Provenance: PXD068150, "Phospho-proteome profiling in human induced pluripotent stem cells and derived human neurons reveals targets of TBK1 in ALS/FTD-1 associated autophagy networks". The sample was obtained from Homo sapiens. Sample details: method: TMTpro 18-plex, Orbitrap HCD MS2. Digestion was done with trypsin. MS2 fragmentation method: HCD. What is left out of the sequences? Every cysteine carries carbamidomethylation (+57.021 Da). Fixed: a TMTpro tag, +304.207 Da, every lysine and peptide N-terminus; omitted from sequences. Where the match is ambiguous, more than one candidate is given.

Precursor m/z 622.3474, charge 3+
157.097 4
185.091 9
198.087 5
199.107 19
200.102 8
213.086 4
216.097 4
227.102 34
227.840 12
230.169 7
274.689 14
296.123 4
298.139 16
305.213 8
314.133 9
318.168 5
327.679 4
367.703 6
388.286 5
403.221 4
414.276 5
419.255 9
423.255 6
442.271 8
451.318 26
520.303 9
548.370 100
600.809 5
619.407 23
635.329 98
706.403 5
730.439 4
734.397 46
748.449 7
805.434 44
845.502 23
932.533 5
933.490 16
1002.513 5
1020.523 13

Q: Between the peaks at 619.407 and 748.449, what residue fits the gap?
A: Gap of 129.042 observed, consistent with residue mass 129.043 for glutamate (E).

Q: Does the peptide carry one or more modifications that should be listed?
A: Nope.

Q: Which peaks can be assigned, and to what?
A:
| m/z | ion |
|---|---|
| 548.370 | y2+ |
| 635.329 | b3+ |
| 734.397 | b4+ |
| 805.434 | b5+ |
| 227.102 | int PE |
| 451.318 | y1+ |
| 619.407 | y3+ |
| 845.502 | y5+ |
| 199.107 | int PE-CO |
| 933.490 | b6+ |
| 298.139 | int PEA |
| 274.689 | y2++ |
| 1020.523 | b7+ |
| 185.091 | int SP |
| 419.255 | b1+ |
| 314.133 | int SPE |
| 520.303 | b2+ |
| 305.213 | intact tag |
| 200.102 | int AQ |
| 748.449 | y4+ |
| 423.255 | y5++ |
| 706.403 | a4+ |
| 1002.513 | b7-H2O+ |
| 932.533 | y6+ |
| 198.087 | int QS-H2O |
| 296.123 | int SPE-H2O |
| 730.439 | y4-H2O+ |
| 157.097 | int SP-CO |
| 216.097 | int QS |

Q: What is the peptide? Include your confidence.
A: NTDVAQSPEAPK [99%]

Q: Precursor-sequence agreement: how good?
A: Theoretical m/z = 622.3469, thus error = +0.9 ppm.